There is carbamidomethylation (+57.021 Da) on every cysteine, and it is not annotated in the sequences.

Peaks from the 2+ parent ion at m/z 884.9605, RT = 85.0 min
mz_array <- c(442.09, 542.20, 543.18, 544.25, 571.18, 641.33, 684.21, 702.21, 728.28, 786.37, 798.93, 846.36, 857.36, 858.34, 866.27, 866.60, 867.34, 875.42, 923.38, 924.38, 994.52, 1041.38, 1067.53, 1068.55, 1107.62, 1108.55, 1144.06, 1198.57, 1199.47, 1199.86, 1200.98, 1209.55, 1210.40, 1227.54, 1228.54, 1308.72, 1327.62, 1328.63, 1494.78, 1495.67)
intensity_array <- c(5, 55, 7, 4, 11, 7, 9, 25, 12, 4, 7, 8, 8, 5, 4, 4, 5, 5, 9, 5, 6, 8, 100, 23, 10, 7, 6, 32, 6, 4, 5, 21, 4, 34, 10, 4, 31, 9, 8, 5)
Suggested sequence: GDLGVEMPLESVPGIQK
ID confidence: near certain
Explained intensity: 81%
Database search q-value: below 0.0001
Measured neutral mass: 1767.906 Da
Residues the ladder does not order: G1-D2, L3-V5, P8-L9, P13-I15, Q16-K17
Fragment matches:
m/z 1067.53: y10
m/z 542.20: y5
m/z 1227.54: b12
m/z 1198.57: y11
m/z 1327.62: y12
m/z 702.21: b7
m/z 1068.55: y10 13C
m/z 1209.55: b12-18
m/z 728.28: y7
m/z 571.18: b6
m/z 1228.54: b12 13C
m/z 1328.63: y12 13C
m/z 684.21: b7-18
m/z 1041.38: b10
m/z 857.36: y8
m/z 1494.78: b15
m/z 798.93: y15^2
m/z 641.33: y6
m/z 442.09: b5
m/z 858.34: y8 13C
m/z 1495.67: b15 13C
m/z 1210.40: b12-18 13C

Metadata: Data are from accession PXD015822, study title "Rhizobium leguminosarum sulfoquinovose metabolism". Organism: Rhizobium cf. leguminosarum. The sample: material: whole cell lysate; treatment: sulfoquinovose. Digestion enzyme: trypsin. The mass spectrometer used was LTQ Orbitrap Elite, with CID as the fragmentation method. Fragment tolerance: 0.5 m/z.